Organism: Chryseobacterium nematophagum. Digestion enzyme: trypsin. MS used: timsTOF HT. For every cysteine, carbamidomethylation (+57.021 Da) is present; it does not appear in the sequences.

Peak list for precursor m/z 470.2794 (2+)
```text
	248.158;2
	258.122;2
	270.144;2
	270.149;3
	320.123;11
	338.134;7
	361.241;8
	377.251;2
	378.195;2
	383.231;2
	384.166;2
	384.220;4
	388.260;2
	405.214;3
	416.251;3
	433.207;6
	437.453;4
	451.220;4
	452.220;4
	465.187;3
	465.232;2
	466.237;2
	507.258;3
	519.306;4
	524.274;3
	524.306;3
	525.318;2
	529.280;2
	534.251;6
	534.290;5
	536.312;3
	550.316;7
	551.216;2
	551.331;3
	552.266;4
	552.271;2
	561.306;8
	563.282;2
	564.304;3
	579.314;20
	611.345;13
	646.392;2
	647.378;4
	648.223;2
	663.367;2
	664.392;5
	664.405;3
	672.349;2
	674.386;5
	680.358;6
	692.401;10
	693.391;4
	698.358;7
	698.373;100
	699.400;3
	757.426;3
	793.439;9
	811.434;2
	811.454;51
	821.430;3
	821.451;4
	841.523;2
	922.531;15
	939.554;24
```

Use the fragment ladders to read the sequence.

The precursor's neutral mass is 938.544 Da, given m/z 470.2794 and charge 2+.

y ladder from the C-terminus, baseline water + proton = 19.018:
y2 248.158: +229.140 = a mass that would fit K + T
y3 361.241: +113.083 = L/I
y4 524.306: +163.065 = Y
y5 611.345: +87.039 = S
y6 698.373: +87.028 = S
y7 811.454: +113.081 = L/I
MH+ - last y ion: 128.10 = K

b series, read from the N-terminus, beginning at a proton (1.007):
b? 416.251: +415.244 = residues not identified by this step
b? 579.314: +163.063 = Y
b? 692.401: +113.087 = L/I
b? 793.439: +101.038 = T
From the end of the b ladder to the whole peptide (MH+, less water): 128.10 = K

Result: KISSYITK, 938.544 Da (calculated). The masses do not tell L from I, so that choice is not read from the ladders.

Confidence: 99%
Explained peaks: 248.158 = y(2), 320.123 = internal SSY-18, 338.134 = internal SSY, 361.241 = y(3), 416.251 = b(4), 451.220 = internal ISSY, 465.232 = internal SYIT, 524.306 = y(4), 561.306 = b(5)-18, 579.314 = b(5), 611.345 = y(5), 664.405 = a(6), 674.386 = b(6)-18, 680.358 = y(6)-18, 692.401 = b(6), 698.373 = y(6), 793.439 = b(7), 811.454 = y(7), 939.554 = precursor